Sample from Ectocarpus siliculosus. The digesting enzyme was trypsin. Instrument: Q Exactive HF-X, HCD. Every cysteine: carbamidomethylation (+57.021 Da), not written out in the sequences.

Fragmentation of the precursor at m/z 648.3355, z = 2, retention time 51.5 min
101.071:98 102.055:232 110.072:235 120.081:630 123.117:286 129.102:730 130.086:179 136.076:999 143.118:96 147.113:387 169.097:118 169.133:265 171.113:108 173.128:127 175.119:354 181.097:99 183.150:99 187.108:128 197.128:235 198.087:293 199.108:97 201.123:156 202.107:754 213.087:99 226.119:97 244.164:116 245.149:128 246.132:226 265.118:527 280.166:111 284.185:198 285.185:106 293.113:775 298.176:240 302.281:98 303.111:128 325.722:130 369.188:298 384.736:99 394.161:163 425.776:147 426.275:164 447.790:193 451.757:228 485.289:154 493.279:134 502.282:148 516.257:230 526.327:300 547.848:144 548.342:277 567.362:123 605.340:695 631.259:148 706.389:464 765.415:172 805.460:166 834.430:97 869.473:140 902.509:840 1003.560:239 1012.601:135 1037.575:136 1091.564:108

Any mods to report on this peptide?
None.

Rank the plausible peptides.
YETPVTPGYIR (99%)

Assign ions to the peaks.
Imm-Y = 136.076, y8 = 902.509, b2 = 293.113, y5 = 605.340, a2 = 265.118, y6 = 706.389, y1 = 175.119, internal TPV = 298.176, y9 = 1003.560, Imm-E = 102.055, y8²⁺ = 451.757, y7 = 805.460, b3 = 394.161, y9²⁺ = 502.282, y9-H2O²⁺ = 493.279, internal TPV-H2O = 280.166

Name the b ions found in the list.
b2 and b3.

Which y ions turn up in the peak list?
y1, y5, y6, y7, y8 and y9.

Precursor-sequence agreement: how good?
+0.5 ppm, based on a calculated m/z of 648.3352.